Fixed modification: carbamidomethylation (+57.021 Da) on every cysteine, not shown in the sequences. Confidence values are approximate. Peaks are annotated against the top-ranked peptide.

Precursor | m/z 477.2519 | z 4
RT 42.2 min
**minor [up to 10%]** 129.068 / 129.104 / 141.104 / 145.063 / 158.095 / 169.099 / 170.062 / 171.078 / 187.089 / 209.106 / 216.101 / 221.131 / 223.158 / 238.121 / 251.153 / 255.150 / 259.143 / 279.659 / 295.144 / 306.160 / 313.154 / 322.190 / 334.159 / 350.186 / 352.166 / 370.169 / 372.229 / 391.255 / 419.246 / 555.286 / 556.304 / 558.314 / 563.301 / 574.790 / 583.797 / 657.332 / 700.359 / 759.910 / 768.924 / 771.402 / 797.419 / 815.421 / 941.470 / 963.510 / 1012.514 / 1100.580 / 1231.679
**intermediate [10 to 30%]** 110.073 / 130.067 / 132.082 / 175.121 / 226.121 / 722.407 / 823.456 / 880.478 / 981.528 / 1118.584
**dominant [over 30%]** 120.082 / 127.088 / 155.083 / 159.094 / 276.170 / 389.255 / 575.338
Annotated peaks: 175.121 y1 +R; 276.170 y2 +T; 389.255 y3 +L; 575.338 y4 +W; 722.407 y5 +F; 823.456 y6 +T; 880.478 y7 +G; 981.528 y8 +T; 1118.584 y9 +H; 1231.679 y10 +L; 768.924 y13++ +PAH; 155.083 b2 +GP; 226.121 b3 +A; 158.095 y1-NH3; 259.143 y2-NH3; 372.229 y3-NH3; 558.314 y4-NH3; 279.659 y4-NH3++; 963.510 y8-H2O; 1100.580 y9-H2O; 759.910 y13-H2O++; 352.166 b5-H2O; 583.797 b13-H2O++; 657.332 b14-H2O++; 127.088 a2; 129.068 internal AG; 141.104 internal PA-CO; 145.063 internal GS; 169.099 internal PA; 209.106 internal AH; 216.101 internal AGS; 223.158 internal HL-CO; 251.153 internal HL; 306.160 internal PAH; 313.154 internal PAGS; 322.190 internal AHL; 334.159 internal FW; 419.246 internal PAHL; 556.304 internal PAHLH; 110.073 H immonium; 120.082 F immonium; 159.094 W immonium
First choice: GPAGSPAHLHTGTFWLTR
Probability correct: 98%
Modified residues: none; Chemical formula: C87H128N26O23; Precursor mass error: +7.3 ppm; Explained intensity: 86%; Protein match: Lipase maturation factor 1 (LMF1, Q96S06); Species: Homo sapiens; Neutral mass: 1904.978 Da; Order not shown by the fragments: G1-P2, G4-S5, P6-H8

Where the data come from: This sample is of Homo sapiens origin. The protease used was trypsin. For these spectra the fragmentation method was HCD.